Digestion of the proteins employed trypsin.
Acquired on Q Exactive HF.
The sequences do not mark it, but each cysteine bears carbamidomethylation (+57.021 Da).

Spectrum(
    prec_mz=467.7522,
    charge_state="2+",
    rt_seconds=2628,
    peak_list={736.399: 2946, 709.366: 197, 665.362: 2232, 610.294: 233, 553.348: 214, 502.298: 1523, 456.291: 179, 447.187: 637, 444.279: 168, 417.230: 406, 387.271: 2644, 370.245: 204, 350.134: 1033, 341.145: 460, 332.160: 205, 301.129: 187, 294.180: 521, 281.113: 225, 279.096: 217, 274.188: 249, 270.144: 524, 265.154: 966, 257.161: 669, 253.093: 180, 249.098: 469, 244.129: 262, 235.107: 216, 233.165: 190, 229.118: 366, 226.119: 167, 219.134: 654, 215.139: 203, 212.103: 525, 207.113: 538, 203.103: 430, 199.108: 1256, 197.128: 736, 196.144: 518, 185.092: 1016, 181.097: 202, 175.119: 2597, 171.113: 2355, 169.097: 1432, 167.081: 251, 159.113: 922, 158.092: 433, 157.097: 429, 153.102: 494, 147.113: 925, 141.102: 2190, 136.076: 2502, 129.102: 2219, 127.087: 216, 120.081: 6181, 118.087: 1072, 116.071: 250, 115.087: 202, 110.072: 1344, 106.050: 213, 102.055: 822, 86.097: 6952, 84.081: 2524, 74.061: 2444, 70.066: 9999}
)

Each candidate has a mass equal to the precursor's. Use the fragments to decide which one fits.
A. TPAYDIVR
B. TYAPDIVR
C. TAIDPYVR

Candidate A: TPAYDIVR. b and y ion matches: 9 for A, 5 for B and 3 for C.

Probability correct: 99%
Assigned peaks:
175.12,y1
274.19,y2
387.27,y3
502.30,y4
665.36,y5
736.40,y6
417.23,y7++
199.11,b2
270.14,b3
158.09,y1-NH3
257.16,y2-NH3
370.25,y3-NH3
181.10,b2-H2O
74.06,a1
171.11,a2
141.10,PA-CO internal
169.10,PA internal
207.11,AY-CO internal
229.12,DI internal
235.11,AY internal
279.10,YD internal
332.16,PAY internal
350.13,AYD internal
447.19,PAYD internal
70.07,imm. P
86.10,imm. L/I
136.08,imm. Y